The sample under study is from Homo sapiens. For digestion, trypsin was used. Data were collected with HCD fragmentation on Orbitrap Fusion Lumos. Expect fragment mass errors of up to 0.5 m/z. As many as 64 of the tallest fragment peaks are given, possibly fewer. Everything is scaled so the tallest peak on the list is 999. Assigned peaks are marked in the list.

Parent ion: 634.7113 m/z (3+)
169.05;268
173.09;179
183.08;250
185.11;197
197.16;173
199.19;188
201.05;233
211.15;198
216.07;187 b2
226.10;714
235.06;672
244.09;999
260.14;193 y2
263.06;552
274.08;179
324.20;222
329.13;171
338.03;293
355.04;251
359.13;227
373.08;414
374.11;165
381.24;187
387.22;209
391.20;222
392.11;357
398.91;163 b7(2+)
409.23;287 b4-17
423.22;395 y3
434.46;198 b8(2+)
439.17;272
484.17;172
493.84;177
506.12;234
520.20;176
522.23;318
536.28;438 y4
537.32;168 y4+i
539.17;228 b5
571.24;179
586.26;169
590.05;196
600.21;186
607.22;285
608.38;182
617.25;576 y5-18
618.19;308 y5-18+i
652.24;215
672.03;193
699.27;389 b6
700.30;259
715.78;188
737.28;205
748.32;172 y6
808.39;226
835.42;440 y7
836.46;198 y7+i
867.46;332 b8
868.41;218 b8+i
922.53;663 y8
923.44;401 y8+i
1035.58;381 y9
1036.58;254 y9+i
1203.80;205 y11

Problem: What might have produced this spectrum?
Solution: SKPILC[Carbamidomethyl]PALSSLVIYLK (confidence 0.99)

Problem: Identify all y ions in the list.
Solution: y2, y3, y4, y6, y7, y8, y9 and y11.

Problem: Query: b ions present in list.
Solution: b2, b5, b6, b7 and b8.